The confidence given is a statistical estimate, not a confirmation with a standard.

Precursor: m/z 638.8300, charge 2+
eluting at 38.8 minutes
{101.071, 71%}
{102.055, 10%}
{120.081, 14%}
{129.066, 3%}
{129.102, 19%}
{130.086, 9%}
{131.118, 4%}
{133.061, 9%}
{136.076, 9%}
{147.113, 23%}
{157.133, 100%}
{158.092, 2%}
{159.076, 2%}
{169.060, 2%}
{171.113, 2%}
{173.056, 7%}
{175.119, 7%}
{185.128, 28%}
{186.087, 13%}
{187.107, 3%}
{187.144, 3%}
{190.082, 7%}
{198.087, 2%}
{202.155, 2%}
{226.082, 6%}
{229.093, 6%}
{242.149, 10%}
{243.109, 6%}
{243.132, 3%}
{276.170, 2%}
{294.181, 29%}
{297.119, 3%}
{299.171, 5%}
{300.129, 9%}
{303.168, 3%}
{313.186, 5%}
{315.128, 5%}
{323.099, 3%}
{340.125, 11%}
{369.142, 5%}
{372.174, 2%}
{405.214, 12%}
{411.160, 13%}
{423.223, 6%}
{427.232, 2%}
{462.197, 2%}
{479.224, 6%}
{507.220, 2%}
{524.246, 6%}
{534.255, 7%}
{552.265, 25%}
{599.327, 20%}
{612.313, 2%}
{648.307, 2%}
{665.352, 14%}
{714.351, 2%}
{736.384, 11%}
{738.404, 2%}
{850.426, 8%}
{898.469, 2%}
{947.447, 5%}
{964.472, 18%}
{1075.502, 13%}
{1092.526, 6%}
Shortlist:
#1 ALQNNAIEEFK: 99%
Modified residues: none | Formula: C56H89N15O19 | Precursor mass error: -0.4 ppm | Bonds covered: 9 of 10 | Protein: Chromosomal replication initiator protein DnaA (dnaA, Q8XBZ3) | Position in protein: 213-223 | Organism: Escherichia coli
Labelled peaks: Imm-Q at 101.071 | Imm-E at 102.055 | Imm-F at 120.081 | y1-H2O at 129.102 | y1-NH3 at 130.086 | y1 at 147.113 | a2 at 157.133 | int NA-CO at 158.092 | b2 at 185.128 | int NA at 186.087 | int NN at 229.093 | int LQ at 242.149 | int QN at 243.109 | int IE at 243.132 | y2-H2O at 276.170 | y2 at 294.181 | int NAI at 299.171 | int NNA at 300.129 | b3 at 313.186 | int IEE at 372.174 | y3-H2O at 405.214 | y3 at 423.223 | b4 at 427.232 | b5-NH3 at 524.246 | y4-H2O at 534.255 | y4 at 552.265 | b6 at 612.313 | y5 at 665.352 | y6 at 736.384 | y7 at 850.426 | y8-NH3 at 947.447 | y8 at 964.472 | y9-NH3 at 1075.502 | y9 at 1092.526

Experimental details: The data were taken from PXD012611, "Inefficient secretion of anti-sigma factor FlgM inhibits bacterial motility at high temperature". Sample origin: Escherichia coli. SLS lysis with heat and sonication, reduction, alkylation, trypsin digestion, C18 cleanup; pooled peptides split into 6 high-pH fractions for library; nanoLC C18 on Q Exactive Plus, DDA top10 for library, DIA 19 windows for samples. Sample details: run type: fraction series; material: cells; pool: peptides of all growth temperatures (37°C and 42°C); extract: high pH reversed-phase peptide fraction. The protease used was trypsin.